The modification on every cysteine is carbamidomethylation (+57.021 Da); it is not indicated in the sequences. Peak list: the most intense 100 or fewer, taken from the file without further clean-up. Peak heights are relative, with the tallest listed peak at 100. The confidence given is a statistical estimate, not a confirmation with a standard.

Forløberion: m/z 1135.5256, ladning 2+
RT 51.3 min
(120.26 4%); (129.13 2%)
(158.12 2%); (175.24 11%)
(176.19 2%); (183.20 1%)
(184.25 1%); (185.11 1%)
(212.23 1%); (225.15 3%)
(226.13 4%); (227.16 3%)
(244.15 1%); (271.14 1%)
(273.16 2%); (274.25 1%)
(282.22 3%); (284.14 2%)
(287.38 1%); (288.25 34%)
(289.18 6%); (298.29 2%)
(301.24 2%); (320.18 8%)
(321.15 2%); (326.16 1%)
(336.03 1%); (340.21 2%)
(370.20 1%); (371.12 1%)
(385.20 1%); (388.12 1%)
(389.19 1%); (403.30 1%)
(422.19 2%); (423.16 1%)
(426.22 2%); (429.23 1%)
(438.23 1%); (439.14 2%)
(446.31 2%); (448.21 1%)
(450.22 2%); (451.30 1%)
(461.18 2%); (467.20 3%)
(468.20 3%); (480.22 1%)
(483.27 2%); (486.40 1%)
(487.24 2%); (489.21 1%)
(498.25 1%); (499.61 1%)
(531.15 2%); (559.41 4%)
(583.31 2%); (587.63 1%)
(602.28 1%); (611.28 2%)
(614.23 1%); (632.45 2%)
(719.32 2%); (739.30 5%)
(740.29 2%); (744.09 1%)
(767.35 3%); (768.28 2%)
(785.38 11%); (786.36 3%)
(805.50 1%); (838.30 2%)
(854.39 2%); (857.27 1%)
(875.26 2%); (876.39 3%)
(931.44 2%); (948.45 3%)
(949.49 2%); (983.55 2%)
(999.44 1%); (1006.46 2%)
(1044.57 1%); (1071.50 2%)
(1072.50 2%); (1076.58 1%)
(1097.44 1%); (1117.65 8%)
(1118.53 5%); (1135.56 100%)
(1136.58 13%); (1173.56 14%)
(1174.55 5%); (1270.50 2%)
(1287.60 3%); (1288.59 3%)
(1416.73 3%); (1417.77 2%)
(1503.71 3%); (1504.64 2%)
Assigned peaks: 175.24 [y1 +R], 288.25 [y2 +L], 403.30 [y3 +D], 559.41 [y5 +VG], 785.38 [y7 +PE], 948.45 [y8 +Y], 1076.58 [y9 +K], 1173.56 [y10 +P], 1287.60 [y11 +N], 1416.73 [y12 +E], 1503.71 [y13 +S], 320.18 [b3 +GDF], 467.20 [b4 +F], 767.35 [b6 +YH], 854.39 [b7 +S], 983.55 [b8 +E], 1097.44 [b9 +N], 158.12 [y1-NH3], 271.14 [y2-NH3], 385.20 [y3-H2O], 931.44 [y8-NH3], 439.14 [a4], 602.28 [a5], 739.30 [a6], 120.26 [Imm-F], 768.28 [b6 iso1], 786.36 [y7 iso1], 949.49 [y8 iso1], 1174.55 [y10 iso1], 1417.77 [y12 iso1], 1504.64 [y13 iso1]
Match: GDFFYHSENPKYPEVGDLR, near certain
Modified residues: none | Calculated monoisotopic mass: 2269.0440 Da | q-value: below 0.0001 | Species: Homo sapiens | Measured neutral mass: 2269.037 Da

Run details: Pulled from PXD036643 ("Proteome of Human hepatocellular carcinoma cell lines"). The sample originates from Homo sapiens. The proteins had been digested by trypsin. Run on Q Exactive HF, fragmented with HCD. Fragment masses are of low resolution, good to about 0.5 m/z.